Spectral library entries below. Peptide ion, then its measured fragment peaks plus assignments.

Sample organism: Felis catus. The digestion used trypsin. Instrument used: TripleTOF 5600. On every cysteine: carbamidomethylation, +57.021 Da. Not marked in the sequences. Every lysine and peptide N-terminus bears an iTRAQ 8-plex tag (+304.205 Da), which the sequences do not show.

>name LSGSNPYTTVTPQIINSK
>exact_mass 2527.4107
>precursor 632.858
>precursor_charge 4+
136.075, 3% [Y immonium] / 139.086, 4% / 141.093, 4% / 143.099, 3% / 143.109, 5%
145.104, 7% / 147.110, 3% / 173.128, 4% [internal TV-CO] / 185.092, 6% / 198.124, 6% [internal PQ-CO]
201.123, 4% [internal TV] / 201.183, 15% / 203.183, 6% / 205.190, 6% / 219.194, 10%
221.195, 5% / 223.201, 5% / 226.119, 40% [internal PQ] / 233.129, 15% [internal PY-CO] / 261.123, 5% [internal PY]
284.160, 5% [internal TTV-H2O] / 302.171, 3% [internal TTV] / 305.210, 11% [tag ion] / 327.168, 5% [internal TPQ] / 328.125, 3%
339.202, 12% [internal PQI] / 344.161, 9% [internal PYT-H2O] / 362.172, 5% [internal PYT] / 390.298, 4% [a1] / 418.294, 34% [b1]
427.196, 4% / 440.252, 3% [internal TPQI] / 445.210, 4% / 451.315, 16% [y1] / 487.314, 4% [b2-H2O]
505.326, 10% [b2] / 538.346, 18% [y2] / 544.336, 5% [b3-H2O] / 562.348, 9% [b3] / 621.374, 4%
635.367, 8% [y3-NH3] / 645.325, 5% / 649.380, 14% [b4] / 652.391, 30% [y3] / 718.402, 5%
735.432, 6% [a5] / 745.390, 3% / 745.419, 5% [b5-H2O] / 746.405, 6% [b5-NH3] / 748.447, 3% [y4-NH3]
762.427, 4% / 763.424, 100% [b5] / 765.452, 6% / 765.478, 10% [y4] / 765.497, 3%
860.478, 6% [b6] / 878.564, 5% [y5] / 995.539, 4% [a7] / 1023.518, 3% / 1023.546, 4% [b7]
1103.670, 4% [y7] / 1189.610, 5% / 1207.577, 3% / 1207.622, 3% [b9-H2O]
Assignment confidence: 0.99

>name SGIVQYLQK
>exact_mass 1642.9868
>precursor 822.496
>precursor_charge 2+
139.088, 4% / 143.109, 8% / 145.104, 8% / 147.112, 5% / 149.117, 4%
163.111, 5% / 201.177, 4% / 201.183, 5% / 201.191, 9% / 203.182, 9%
205.191, 8% / 219.193, 13% / 221.196, 7% / 223.199, 4% / 305.211, 7% [tag ion]
374.238, 7% / 392.243, 10% [b1] / 449.276, 10% / 451.313, 22% [y1] / 534.354, 11% [a3]
562.344, 16% [b3] / 606.346, 6% / 610.339, 4% / 638.328, 13% / 638.355, 5%
661.405, 10% [b4] / 661.432, 6% / 692.457, 5% [y3] / 723.406, 4% / 751.397, 6%
751.415, 12% / 751.434, 4% / 751.450, 8% / 789.465, 10% [b5] / 789.491, 10%
813.979, 5% [precursor-NH3^2] / 855.518, 5% [y4] / 952.503, 5% / 952.561, 11% / 983.562, 5% [y5]
1065.632, 11% [b7] / 1082.625, 6% [y6] / 1082.682, 7% / 1193.686, 10% [b8] / 1195.738, 4% [y7]
1211.710, 6% / 1252.750, 7% [y8] / 1322.747, 9% / 1339.721, 17% / 1339.752, 16%
1339.770, 11% / 1339.786, 17% / 1339.814, 23% / 1421.754, 5% / 1423.830, 7%
1426.813, 6% / 1495.864, 9% / 1498.834, 5% / 1499.909, 4% / 1643.859, 12%
1643.880, 19% / 1643.948, 28% / 1643.981, 100% [precursor] / 1644.037, 17%
Assignment confidence: 0.99